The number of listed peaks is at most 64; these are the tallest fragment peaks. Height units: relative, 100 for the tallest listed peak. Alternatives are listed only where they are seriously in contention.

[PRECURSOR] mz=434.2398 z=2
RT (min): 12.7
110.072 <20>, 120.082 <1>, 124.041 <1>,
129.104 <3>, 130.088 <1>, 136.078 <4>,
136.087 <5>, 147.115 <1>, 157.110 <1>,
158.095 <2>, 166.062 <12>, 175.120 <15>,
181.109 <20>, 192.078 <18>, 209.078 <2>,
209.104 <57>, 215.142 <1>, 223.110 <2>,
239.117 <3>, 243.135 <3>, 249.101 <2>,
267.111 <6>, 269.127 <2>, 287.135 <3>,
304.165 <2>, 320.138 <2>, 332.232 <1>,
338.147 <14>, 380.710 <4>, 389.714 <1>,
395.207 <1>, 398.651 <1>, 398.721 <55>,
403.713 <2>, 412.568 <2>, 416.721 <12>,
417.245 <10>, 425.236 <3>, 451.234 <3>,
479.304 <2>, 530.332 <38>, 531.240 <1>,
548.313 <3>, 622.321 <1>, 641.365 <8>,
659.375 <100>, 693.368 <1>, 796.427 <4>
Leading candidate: AHEIIER, probability 95%
Modifications: none
Formula: C37H62N12O12
Calculated monoisotopic mass: 866.4610 Da
Explained intensity: 82%
Bond coverage: 6 of 6
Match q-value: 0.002
Cleavage: one end was not made by the enzyme
Labelled peaks: 175.120 (y1) | 304.165 (y2) | 417.245 (y3) | 530.332 (y4) | 659.375 (y5) | 796.427 (y6) | 398.721 (y6^2) | 209.104 (b2) | 338.147 (b3) | 451.234 (b4) | 157.110 (y1-H2O) | 158.095 (y1-NH3) | 287.135 (y2-NH3) | 641.365 (y5-H2O) | 389.714 (y6-H2O^2) | 320.138 (b3-H2O) | 181.109 (a2) | 425.236 (precursor-H2O^2) | 215.142 (int. EI-CO) | 239.117 (int. HE-CO) | 243.135 (int. EI) | 249.101 (int. HE-H2O) | 267.111 (int. HE) | 110.072 (immonium H)

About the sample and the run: The sample was taken from Desulfofundulus sp. TPOSR. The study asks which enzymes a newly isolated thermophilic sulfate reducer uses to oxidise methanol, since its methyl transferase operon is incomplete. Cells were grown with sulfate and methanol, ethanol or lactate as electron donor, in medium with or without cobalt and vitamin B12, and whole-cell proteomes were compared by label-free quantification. The sample: strain: TPOSR (DSM 110707); genome: GCF_011393055.1; material: cells; treatment: lactate (20 mM) as electron donor; time: mid-exponential phase. Proteins were digested with trypsin. Spectra were acquired by HCD fragmentation; the instrument was Orbitrap Exploris 480.